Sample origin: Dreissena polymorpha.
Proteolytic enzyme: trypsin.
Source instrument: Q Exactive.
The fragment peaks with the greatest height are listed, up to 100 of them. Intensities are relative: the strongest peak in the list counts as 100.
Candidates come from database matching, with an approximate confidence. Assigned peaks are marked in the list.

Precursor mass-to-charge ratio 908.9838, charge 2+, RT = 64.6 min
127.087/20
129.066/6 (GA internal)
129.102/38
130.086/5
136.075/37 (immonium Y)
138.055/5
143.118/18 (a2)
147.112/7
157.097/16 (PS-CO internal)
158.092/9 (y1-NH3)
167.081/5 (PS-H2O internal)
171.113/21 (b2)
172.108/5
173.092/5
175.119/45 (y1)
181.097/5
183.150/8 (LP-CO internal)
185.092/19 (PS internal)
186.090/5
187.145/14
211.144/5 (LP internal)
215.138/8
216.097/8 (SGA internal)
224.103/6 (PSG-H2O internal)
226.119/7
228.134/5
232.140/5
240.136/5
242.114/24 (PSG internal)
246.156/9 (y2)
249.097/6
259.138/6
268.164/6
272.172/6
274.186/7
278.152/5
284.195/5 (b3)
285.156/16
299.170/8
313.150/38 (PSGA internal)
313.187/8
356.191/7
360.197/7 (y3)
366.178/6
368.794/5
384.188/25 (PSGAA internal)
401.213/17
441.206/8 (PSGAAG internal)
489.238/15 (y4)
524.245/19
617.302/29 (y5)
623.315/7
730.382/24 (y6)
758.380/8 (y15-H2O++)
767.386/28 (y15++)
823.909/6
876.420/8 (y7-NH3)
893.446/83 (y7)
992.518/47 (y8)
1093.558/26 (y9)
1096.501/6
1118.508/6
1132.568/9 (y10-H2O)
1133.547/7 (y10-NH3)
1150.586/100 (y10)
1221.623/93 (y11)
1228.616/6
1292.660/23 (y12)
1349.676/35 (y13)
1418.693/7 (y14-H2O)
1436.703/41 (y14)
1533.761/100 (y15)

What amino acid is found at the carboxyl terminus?
Arginine, written R.

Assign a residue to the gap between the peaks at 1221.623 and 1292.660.
Taking the difference yields 71.037, in agreement with alanine (A), residue mass 71.037.

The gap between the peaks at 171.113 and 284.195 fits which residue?
Measured gap 113.082 versus residue mass 113.084: a match to leucine or isoleucine (L/I).

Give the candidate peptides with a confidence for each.
* GLLPSGAAGTVYIQENAR (prob. 0.99)

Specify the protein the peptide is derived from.
Uncharacterized protein (DPMN_003927, A0A9D4MPT8), residues 258 to 275.

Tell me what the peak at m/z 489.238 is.
The peak at m/z 489.238 is y4: the last 4 residues (ENAR), charge 1+.

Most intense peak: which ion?
m/z 1533.761 is labelled y15, which refers to the last 15 residues (PSGAAGTVYIQENAR), charge 1+.

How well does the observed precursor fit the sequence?
m/z (calc) = 908.9812; error = +2.8 ppm.